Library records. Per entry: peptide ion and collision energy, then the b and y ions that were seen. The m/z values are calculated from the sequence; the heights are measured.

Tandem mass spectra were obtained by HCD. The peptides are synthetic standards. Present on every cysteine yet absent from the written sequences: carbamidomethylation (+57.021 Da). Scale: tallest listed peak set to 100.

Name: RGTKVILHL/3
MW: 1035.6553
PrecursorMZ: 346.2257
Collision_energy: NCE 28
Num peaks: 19
132.102 13 y1
214.130 11 b2
222.140 5 b4++
248.168 2 y4++
269.161 100 y2
271.674 38 b5++
297.702 3 y5++
315.178 33 b3
328.216 9 b6++
361.750 2 y6++
382.245 41 y3
384.758 5 b7++
443.272 97 b4
453.288 26 b8++
495.329 44 y4
542.341 13 b5
594.397 15 y5
655.425 9 b6
768.509 6 b7

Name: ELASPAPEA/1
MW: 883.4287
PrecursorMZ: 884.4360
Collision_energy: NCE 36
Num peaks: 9
219.098 7 y2
243.134 13 b2
314.171 6 b3
316.150 100 y3
387.187 7 y4
401.203 3 b4
484.240 6 y5
498.256 2 b5
571.272 1 y6

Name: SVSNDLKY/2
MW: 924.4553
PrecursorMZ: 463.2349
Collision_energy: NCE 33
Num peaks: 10
182.081 21 y1
187.108 67 b2
274.140 4 b3
310.176 84 y2
423.260 26 y3
503.210 2 b5
538.287 13 y4
652.330 10 y5
739.362 100 y6
838.430 2 y7

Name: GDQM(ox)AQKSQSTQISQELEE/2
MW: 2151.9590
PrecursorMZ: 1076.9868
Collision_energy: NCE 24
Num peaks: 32
148.060 4 y1
277.103 11 y2
301.114 5 b3
390.187 20 y3
448.150 15 b4
519.230 20 y4
653.788 9 b12++
710.330 16 b13++
734.320 67 y6
753.846 7 b14++
775.340 15 b7
817.876 15 b15++
847.404 22 y7
853.416 2 y15++
862.372 13 b8
882.397 100 b16++
926.933 4 y16++
938.939 60 b17++
975.463 18 y8
990.431 40 b9
990.963 9 y17++
1003.460 62 b18++
1163.543 11 y10
1178.511 22 b11
1291.601 5 y11
1306.569 24 b12
1378.633 7 y12
1419.653 69 b13
1506.685 22 b14
1634.787 15 y14
1705.824 5 y15
1763.786 5 b16

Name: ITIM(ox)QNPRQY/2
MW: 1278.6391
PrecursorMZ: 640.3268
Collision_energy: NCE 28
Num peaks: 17
215.139 53 b2
328.223 6 b3
466.241 14 y3
475.258 17 b4
476.719 31 y7++
533.261 56 y8++
549.790 11 b9++
563.294 100 y4
583.785 19 y9++
603.317 11 b5
677.337 58 y5
717.360 8 b6
805.395 56 y6
952.431 64 y7
970.514 14 b8
1065.515 39 y8
1166.562 19 y9

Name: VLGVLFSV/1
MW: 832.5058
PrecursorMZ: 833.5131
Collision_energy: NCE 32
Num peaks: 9
205.118 15 y2
213.160 26 b2
270.181 100 b3
352.187 7 y3
369.250 48 b4
465.271 5 y4
482.334 15 b5
629.402 6 b6
734.445 2 y7

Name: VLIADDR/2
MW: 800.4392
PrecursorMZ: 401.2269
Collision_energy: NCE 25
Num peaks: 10
175.119 5 y1
213.160 36 b2
290.146 17 y2
295.151 8 y5++
326.244 2 b3
351.693 3 y6++
405.173 7 y3
476.210 36 y4
589.294 100 y5
702.378 14 y6

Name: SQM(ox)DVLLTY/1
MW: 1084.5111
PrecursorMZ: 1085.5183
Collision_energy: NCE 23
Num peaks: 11
216.098 2 b2
283.129 1 y2
363.133 5 b3
478.160 19 b4
509.297 2 y4
577.229 68 b5
608.365 1 y5
690.313 88 b6
803.397 100 b7
870.428 4 y7
904.444 70 b8

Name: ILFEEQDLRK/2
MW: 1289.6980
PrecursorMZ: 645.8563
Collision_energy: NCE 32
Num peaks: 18
147.113 3 y1
227.175 54 b2
303.214 6 y2
374.244 6 b3
394.717 4 y6++
416.298 28 y3
459.238 8 y7++
503.286 2 b4
531.325 9 y4
532.772 63 y8++
589.314 35 y9++
659.383 20 y5
788.426 37 y6
875.415 1 b7
917.469 45 y7
1064.537 100 y8
1144.600 1 b9
1177.621 12 y9

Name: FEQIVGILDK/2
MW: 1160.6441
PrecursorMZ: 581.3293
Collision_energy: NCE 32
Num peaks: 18
147.113 22 y1
262.140 38 y2
277.118 67 b2
322.703 4 y6++
375.224 52 y3
405.177 61 b3
443.274 2 y8++
488.308 11 y4
518.261 11 b4
545.329 94 y5
617.329 4 b5
644.398 100 y6
674.351 3 b6
757.482 62 y7
787.435 2 b7
885.540 60 y8
1014.583 14 y9
1015.546 6 b9

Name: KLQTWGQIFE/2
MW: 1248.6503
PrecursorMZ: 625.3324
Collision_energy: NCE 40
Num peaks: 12
148.060 67 y1
242.186 7 b2
295.129 100 y2
329.190 2 b5++
357.700 3 b6++
370.245 22 b3
408.213 1 y3
471.293 9 b4
657.372 11 b5
714.393 10 b6
842.452 31 b7
955.536 10 b8

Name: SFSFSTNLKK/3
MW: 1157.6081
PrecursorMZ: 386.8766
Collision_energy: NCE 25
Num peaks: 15
147.113 11 y1
235.108 60 b2
275.208 10 y2
302.195 1 y5++
322.140 7 b3
345.711 12 y6++
388.292 5 y3
419.245 28 y7++
462.761 80 y8++
502.335 9 y4
536.295 8 y9++
603.382 18 y5
690.414 100 y6
837.483 7 y7
924.515 2 y8